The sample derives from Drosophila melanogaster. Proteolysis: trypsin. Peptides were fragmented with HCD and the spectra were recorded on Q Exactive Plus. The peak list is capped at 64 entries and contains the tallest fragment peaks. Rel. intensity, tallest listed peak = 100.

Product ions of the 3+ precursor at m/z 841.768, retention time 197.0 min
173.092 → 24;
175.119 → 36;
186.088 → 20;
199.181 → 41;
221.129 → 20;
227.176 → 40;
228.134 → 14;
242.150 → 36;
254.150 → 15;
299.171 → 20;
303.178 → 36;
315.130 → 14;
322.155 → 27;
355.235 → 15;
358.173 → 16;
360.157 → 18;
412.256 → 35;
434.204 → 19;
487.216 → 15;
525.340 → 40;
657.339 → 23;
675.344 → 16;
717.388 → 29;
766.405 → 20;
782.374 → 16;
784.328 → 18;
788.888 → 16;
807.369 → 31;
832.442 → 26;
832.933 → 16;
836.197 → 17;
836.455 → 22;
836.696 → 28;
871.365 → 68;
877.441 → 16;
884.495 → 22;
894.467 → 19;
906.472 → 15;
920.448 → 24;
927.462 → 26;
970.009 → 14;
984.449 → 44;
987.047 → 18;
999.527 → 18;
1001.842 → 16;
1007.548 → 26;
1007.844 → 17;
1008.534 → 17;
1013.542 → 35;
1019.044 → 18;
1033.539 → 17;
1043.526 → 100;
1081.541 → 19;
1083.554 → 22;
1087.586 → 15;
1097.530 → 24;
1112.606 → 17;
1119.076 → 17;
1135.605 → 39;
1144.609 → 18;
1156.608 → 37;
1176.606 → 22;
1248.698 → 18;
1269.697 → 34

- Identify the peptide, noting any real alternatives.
  TANAEVETQLKQLLISSM(+15.99)LDM(+15.99)R (99%)

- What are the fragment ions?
  173.092 = b2, 175.119 = y1, 315.130 = internal-NAE, 322.155 = y2, 355.235 = internal-QLL, 358.173 = b4, 487.216 = b5, 657.339 = b12²⁺, 784.328 = y6, 807.369 = y7-CH4SO, 871.365 = y7, 920.448 = y8-CH4SO, 984.449 = y8, 987.047 = y17-CH4SO²⁺, 1019.044 = y17²⁺, 1033.539 = y9-CH4SO, 1083.554 = y18²⁺, 1097.530 = y9, 1119.076 = y19²⁺

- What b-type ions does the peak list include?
  b2, b4, b5 and b12.

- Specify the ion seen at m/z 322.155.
  What appears at m/z 322.155 is y2, namely the last 2 residues (MR), charge 1+.